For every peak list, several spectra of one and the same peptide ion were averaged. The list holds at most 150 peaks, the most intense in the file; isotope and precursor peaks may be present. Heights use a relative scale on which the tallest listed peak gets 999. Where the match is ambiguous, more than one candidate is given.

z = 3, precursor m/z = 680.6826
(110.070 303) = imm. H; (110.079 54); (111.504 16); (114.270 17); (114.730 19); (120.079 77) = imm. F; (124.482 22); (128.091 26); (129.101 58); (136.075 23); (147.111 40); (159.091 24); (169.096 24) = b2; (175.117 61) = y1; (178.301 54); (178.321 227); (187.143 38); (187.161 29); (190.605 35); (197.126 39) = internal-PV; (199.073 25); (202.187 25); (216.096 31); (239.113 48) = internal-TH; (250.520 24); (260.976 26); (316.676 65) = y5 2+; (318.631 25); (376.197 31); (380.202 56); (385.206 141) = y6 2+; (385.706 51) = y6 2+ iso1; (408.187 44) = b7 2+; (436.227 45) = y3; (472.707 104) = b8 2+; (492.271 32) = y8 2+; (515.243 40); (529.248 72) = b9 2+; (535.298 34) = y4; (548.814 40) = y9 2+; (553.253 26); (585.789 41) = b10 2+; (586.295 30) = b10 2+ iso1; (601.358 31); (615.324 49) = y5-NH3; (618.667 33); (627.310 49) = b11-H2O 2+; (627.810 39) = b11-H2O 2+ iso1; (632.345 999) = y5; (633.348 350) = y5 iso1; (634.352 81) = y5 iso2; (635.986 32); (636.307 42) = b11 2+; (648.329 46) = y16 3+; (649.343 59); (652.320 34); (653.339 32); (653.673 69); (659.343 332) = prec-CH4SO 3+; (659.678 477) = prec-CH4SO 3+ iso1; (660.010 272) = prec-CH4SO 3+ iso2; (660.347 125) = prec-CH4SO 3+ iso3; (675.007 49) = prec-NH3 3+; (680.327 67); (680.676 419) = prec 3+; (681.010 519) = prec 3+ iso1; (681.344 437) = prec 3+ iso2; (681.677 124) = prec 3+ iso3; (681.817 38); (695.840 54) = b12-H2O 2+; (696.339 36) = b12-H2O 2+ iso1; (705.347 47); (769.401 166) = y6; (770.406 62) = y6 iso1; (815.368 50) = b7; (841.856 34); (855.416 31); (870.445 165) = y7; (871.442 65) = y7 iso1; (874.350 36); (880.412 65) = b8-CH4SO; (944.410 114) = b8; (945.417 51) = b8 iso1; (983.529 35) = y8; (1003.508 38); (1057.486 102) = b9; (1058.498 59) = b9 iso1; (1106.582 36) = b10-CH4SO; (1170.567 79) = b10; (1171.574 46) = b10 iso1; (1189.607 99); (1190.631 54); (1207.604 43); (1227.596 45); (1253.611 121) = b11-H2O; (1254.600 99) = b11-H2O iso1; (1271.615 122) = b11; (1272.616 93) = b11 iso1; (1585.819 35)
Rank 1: PAM[Oxidation]LRDDEILTHPVFNR (0.99)
Modified residues: oxidation on M3 | Formula: C89H142N26O27S | Monoisotopic mass: 2039.0258 Da | Share of listed intensity explained: 80% | Bond coverage: 11 of 16 | Protein match: Glycine dehydrogenase (decarboxylating) (gcvP, P33195) | Species: Escherichia coli

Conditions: Derived from Escherichia coli. Acquired with HCD fragmentation.